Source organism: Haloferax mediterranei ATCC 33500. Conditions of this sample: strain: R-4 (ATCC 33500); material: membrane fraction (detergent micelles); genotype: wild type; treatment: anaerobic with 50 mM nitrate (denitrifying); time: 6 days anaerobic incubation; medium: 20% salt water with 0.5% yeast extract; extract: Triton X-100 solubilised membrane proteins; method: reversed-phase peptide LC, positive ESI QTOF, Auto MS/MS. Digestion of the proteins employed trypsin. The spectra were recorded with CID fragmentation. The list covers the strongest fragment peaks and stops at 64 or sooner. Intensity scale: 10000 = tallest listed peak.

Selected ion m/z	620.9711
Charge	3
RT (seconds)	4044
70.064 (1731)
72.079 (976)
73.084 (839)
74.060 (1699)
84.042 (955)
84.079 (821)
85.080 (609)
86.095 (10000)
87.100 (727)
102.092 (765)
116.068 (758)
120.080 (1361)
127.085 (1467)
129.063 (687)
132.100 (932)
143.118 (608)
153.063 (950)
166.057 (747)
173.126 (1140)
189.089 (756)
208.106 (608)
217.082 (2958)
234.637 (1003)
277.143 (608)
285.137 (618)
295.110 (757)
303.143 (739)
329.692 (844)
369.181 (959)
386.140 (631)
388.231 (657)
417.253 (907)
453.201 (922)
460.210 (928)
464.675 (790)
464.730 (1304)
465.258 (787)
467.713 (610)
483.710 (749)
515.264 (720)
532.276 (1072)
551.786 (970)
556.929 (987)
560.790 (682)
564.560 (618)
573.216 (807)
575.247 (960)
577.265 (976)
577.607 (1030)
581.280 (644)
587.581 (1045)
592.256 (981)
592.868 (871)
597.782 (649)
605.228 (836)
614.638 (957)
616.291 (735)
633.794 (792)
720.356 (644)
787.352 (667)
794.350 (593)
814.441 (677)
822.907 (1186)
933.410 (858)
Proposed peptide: unassigned
Observed mass: 1859.891 Da